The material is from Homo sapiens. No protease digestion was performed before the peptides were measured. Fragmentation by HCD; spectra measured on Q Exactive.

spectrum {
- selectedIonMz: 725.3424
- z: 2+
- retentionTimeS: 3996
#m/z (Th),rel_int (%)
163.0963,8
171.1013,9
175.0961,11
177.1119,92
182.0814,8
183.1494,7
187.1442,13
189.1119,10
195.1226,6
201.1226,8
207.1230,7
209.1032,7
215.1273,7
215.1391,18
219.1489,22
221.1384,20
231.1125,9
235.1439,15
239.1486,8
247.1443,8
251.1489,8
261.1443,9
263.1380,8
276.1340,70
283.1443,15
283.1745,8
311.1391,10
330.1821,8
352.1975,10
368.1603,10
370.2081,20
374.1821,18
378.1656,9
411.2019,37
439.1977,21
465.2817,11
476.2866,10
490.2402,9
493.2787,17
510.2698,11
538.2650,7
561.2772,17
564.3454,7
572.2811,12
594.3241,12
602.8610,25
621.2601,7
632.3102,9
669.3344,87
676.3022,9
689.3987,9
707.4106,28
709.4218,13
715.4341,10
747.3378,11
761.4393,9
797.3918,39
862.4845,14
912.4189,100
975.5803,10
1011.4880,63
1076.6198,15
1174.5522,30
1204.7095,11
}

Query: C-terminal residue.
F (phenylalanine).

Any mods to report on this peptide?
No.

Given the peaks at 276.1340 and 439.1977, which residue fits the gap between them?
Taking the difference yields 163.0637, in agreement with tyrosine (Y), residue mass 163.0633.

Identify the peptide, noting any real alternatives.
{"AGFYVDAGPPTHAF": 0.99}

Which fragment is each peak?
b3+ 276.1340 | int. GFY 368.1603 | y3+ 374.1821 | int. YVD 378.1656 | a4+ 411.2019 | b4+ 439.1977 | a5+ 510.2698 | b5+ 538.2650 | y5+ 572.2811 | y6+ 669.3344 | y8+ 797.3918 | y9+ 912.4189 | y10+ 1011.4880 | y11+ 1174.5522

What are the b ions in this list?
b3, b4 and b5.